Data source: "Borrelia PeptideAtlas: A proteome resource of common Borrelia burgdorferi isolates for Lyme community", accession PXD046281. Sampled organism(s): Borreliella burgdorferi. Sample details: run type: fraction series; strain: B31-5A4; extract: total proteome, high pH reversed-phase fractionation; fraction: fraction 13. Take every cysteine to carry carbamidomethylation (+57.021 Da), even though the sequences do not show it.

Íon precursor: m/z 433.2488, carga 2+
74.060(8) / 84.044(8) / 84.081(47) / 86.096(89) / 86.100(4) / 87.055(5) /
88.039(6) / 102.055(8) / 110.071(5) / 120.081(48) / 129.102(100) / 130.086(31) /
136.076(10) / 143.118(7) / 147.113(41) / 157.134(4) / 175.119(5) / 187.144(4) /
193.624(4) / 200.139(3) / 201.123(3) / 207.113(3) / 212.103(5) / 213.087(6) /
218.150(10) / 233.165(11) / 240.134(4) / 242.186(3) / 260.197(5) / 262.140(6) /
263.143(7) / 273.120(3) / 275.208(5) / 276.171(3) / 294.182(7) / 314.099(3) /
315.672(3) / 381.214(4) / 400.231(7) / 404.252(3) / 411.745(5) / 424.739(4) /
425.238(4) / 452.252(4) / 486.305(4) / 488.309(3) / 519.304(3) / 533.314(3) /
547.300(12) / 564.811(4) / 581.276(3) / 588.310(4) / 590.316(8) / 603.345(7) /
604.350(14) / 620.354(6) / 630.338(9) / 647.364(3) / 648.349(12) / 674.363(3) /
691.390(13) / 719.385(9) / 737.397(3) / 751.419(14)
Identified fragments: -
Sequences that fit: unknown
Observed mass: 864.483 Da